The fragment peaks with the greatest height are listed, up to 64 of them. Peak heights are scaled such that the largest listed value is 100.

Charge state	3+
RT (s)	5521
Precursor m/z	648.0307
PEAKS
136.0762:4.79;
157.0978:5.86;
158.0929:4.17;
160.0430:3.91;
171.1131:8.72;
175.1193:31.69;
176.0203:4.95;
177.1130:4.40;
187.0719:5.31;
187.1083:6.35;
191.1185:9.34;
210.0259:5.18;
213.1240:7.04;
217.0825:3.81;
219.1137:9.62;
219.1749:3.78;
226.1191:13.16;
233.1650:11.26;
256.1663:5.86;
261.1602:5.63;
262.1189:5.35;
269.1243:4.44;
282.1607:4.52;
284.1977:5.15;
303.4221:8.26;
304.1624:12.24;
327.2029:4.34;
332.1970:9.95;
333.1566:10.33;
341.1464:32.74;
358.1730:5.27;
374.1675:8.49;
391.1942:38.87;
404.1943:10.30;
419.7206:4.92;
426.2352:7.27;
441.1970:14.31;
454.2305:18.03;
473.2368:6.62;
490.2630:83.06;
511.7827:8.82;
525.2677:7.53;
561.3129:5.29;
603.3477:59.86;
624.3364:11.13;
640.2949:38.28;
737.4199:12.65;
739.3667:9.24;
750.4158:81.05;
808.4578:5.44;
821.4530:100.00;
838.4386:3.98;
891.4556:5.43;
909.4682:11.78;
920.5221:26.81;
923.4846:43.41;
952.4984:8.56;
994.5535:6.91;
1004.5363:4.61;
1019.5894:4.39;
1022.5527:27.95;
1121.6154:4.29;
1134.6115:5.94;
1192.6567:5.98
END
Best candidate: LGLPQDIADVVAFLVSER (prob. 0.99)
Mods: none | Formula: C88H144N22O27 | Monoisotopic mass: 1941.0571 Da | Mass error: +6.8 ppm | Explained intensity: 81% | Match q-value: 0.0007 | From protein: Uncharacterized oxidoreductase MexAM1_META1p0182 (NITINOP_0161, A0A0S4KL23) | Protein's organism: Candidatus Nitrospira | Observed mass: 1941.070 Da
Ion assignments:
* 175.1193 = y1
* 304.1624 = y2
* 391.1942 = y3
* 490.2630 = y4
* 603.3477 = y5
* 750.4158 = y6
* 821.4530 = y7
* 920.5221 = y8
* 1019.5894 = y9
* 1134.6115 = y10
* 171.1131 = b2
* 284.1977 = b3
* 624.3364 = b6
* 737.4199 = b7
* 808.4578 = b8
* 923.4846 = b9
* 1022.5527 = b10
* 1121.6154 = b11
* 1192.6567 = b12
* 158.0929 = y1-NH3
* 374.1675 = y3-NH3
* 473.2368 = y4-NH3
* 1004.5363 = b10-H2O
* 994.5535 = a10
* 187.0719 = int AD
* 187.1083 = int VS
* 191.1185 = int AF-CO
* 217.0825 = int SE
* 219.1137 = int AF
* 226.1191 = int PQ
* 233.1650 = int FL-CO
* 261.1602 = int FL
* 332.1970 = int AFL
* 341.1464 = int PQD
* 454.2305 = int LPQD
* 525.2677 = int PQDIA
* 640.2949 = int PQDIAD

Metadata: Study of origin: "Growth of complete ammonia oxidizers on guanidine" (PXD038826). Sample: Candidatus Nitrospira inopinata. Digestion was done with trypsin. The peptide ions were fragmented by HCD; the mass spectrometer was Q Exactive HF.